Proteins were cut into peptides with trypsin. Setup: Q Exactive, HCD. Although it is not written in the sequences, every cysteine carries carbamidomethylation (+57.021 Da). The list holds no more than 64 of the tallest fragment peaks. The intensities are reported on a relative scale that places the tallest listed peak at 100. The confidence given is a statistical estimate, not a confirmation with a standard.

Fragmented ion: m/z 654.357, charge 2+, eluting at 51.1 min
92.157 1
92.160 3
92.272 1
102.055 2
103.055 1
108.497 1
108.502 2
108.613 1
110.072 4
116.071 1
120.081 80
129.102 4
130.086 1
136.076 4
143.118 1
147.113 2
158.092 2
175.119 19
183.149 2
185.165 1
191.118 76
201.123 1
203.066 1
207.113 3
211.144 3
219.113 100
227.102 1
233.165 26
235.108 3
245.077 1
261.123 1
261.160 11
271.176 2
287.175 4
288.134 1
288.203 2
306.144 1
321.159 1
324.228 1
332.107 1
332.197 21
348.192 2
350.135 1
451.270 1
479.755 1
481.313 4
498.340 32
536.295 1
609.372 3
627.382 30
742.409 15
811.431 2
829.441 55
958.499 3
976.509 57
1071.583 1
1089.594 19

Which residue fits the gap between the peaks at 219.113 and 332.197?
The gap is 113.084, which matches leucine or isoleucine (L/I), residue mass 113.084.

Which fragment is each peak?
{"175.119": "y1", "288.203": "y2", "498.340": "y4", "627.382": "y5", "742.409": "y6", "829.441": "y7", "976.509": "y8", "1089.594": "y9", "219.113": "b2", "332.197": "b3", "158.092": "y1-17", "271.176": "y2-17", "481.313": "y4-17", "609.372": "y5-18", "811.431": "y7-18", "958.499": "y8-18", "479.755": "y8-18^2", "1071.583": "y9-18", "536.295": "y9-18^2", "191.118": "a2", "183.149": "internal PL-28", "203.066": "internal SD", "207.113": "internal FS-28", "211.144": "internal PL", "227.102": "internal EP", "233.165": "internal FL-28", "235.108": "internal FS", "245.077": "internal DE", "261.160": "internal FL", "324.228": "internal PLI", "332.107": "internal SDE", "348.192": "internal LFS", "350.135": "internal FSD", "102.055": "immonium E", "120.081": "immonium F"}

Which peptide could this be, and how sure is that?
- AFLFSDEPLIR: very high

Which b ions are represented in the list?
b2 and b3.

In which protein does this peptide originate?
Putative Zn-dependent protease (Cst_c15280, L7VK57, Thermoclostridium stercorarium), residues 335 to 345.